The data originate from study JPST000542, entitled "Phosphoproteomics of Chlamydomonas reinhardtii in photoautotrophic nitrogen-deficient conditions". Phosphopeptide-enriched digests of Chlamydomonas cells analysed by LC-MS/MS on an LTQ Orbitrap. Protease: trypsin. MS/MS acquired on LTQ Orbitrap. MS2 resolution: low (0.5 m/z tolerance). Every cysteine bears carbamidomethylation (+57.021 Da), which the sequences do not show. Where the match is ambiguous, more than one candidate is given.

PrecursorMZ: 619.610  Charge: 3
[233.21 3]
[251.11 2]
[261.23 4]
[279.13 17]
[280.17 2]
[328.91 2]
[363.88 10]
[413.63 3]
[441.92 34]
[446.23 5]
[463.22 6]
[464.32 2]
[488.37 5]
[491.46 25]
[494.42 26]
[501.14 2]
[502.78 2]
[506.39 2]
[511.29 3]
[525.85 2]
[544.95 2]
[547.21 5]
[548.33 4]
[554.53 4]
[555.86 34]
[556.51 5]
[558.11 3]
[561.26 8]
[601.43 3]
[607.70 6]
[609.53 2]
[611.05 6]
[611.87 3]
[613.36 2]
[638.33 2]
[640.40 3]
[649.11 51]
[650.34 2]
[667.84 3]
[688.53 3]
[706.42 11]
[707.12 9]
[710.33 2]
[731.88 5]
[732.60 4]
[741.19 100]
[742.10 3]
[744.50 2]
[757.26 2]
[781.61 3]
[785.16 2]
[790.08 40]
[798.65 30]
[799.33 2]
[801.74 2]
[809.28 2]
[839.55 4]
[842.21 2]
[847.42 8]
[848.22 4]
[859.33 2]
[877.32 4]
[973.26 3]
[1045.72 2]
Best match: YDS[+79.9663]DGEEVGVAVRPGAR
Confidence in the match: 99%
PTMs: phosphorylation on S3; Molecular formula: C74H118N23O31P; Backbone bonds with an ion: 9 of 16; Precursor neutral mass: 1855.808 Da; Stretches of unproven order: G5-E6, G9-V10, A11-V12, R13-R17
Fragment annotation:
  261.23 b2-H2O
  279.13 b2
  363.88 y7^2
  441.92 y9^2
  446.23 b3
  463.22 b4-H3PO4
  464.32 b4-H3PO4+i
  488.37 b8^2
  491.46 y10^2
  494.42 y15-H3PO4^3
  555.86 y11^2
  556.51 y5
  561.26 b4
  649.11 y13^2
  706.42 y14^2
  741.19 y15-H3PO4^2
  790.08 y15^2
  798.65 y16-H3PO4^2
  847.42 y16^2